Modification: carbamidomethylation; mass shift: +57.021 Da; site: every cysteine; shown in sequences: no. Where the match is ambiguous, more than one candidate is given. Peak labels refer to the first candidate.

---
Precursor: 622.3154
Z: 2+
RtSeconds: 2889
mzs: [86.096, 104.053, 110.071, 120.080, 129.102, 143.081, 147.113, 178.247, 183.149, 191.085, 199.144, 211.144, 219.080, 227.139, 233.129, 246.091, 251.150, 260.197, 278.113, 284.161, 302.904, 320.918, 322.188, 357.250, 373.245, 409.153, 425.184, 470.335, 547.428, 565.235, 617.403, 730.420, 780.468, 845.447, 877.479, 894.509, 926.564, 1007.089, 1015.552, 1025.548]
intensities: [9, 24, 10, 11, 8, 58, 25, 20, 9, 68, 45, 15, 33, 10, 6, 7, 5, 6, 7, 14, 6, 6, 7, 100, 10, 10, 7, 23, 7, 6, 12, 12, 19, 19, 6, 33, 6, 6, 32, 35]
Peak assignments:
357.250 y3+
191.085 a2+
1025.548 y8+
894.509 y7+
219.080 b2+
147.113 y1+
104.053 imm. M
470.335 y4+
780.468 y6+
211.144 int. LP
617.403 y5+
120.080 imm. F
409.153 int. MNY
86.096 imm. L/I
183.149 int. LP-CO
129.102 y1-H2O+
246.091 int. MN
425.184 int. NYF
278.113 int. NY
877.479 y7-NH3+
260.197 y2+
Candidate: SMMNYFLPLK (confident)
Elemental formula: C58H90N12O14S2; Calculated mass: 1242.6141 Da; Matched intensity: 62%; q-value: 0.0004; Protein match: Phosphoenolpyruvate carboxykinase (ATP) (pckA, A0A2D3L7E1); Organism: Prevotella intermedia

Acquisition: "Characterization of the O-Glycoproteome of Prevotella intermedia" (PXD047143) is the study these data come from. Species of origin: Prevotella intermedia ATCC 25611 = DSM 20706. Sample details: strain: ATCC 25611. For digestion, trypsin was used. Data acquired on Orbitrap Fusion Lumos.